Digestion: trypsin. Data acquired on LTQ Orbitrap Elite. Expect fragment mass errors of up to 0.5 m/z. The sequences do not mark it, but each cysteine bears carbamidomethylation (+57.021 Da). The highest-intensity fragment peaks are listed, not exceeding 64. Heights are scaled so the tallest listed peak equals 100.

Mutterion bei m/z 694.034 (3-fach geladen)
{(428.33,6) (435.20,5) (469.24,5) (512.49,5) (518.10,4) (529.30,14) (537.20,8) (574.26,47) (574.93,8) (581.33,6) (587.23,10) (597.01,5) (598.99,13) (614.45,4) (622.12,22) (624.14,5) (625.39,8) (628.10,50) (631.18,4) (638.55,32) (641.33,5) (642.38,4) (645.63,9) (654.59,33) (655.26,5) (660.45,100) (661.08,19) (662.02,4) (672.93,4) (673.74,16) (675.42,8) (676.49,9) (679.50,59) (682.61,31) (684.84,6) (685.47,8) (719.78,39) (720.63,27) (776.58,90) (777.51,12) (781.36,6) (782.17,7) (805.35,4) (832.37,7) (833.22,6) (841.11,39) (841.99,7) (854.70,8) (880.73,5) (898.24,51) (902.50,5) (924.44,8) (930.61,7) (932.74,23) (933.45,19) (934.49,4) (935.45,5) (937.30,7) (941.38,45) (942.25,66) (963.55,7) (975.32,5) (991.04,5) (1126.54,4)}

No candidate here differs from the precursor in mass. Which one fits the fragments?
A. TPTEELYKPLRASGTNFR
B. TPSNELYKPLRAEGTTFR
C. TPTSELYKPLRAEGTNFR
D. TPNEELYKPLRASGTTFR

Choice B (TPSNELYKPLRAEGTTFR). Matched b and y ions per candidate: 4 for A, 16 for B, 3 for C and 4 for D.

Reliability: 99%
Interpreted peaks: 529.30 = b5, 574.26 = y10^2+, 581.33 = y5, 587.23 = b16^3+, 628.10 = y16^3+, 638.55 = y11^2+, 660.45 = y17^3+, 719.78 = y12^2+, 776.58 = y13^2+, 781.36 = y7, 805.35 = b7, 841.11 = y14^2+, 898.24 = y15^2+, 932.74 = y16-H2O^2+, 933.45 = b8, 934.49 = b8 isotope, 941.38 = y16^2+